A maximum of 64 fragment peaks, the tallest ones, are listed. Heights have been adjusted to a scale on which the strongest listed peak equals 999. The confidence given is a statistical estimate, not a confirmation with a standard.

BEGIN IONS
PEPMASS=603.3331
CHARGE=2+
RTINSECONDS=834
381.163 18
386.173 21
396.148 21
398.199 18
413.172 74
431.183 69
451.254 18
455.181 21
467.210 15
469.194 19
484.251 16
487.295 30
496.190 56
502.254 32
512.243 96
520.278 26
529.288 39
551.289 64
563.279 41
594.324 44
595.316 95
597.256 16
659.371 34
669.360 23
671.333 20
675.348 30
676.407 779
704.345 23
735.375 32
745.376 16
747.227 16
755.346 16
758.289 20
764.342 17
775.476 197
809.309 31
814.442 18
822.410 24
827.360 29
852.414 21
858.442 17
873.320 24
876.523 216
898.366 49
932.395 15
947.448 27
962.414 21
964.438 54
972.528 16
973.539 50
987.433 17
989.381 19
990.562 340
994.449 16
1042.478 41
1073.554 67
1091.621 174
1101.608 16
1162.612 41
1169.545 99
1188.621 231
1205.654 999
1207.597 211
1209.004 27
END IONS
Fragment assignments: {"1205.654": "precursor", "676.407": "y_5", "990.562": "y_8", "876.523": "y_7", "775.476": "y_6", "1091.621": "y_9", "512.243": "b_5-H2O", "413.172": "b_4-H2O", "431.183": "b_4", "973.539": "y_8-NH3", "594.324": "precursor-H2O²⁺", "659.371": "y_5-NH3"}
Match: NTNTVPKLYR
Confidence: confident
PTMs: none
Molecular formula: C53H88N16O16
Calculated monoisotopic mass: 1204.6564 Da
Precursor error: -4.0 ppm
Explained intensity: 62%
Bond coverage: 5 of 9
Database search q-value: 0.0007
Protein match: Transcription initiation factor IIA subunit 1 (GTF2A1, P52655)
Location: 6-15
Species: Homo sapiens
Observed mass: 1204.652 Da

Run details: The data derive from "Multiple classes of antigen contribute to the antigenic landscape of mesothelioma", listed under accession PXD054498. The sample derives from Homo sapiens. The sample: material: pleural effusion cells; clinical group: epithelioid malignant pleural mesothelioma; extract: HLA class I peptides (W6/32 immunoprecipitation). Protease digestion: not performed. Measured on Bruker Daltonics timsTOF series.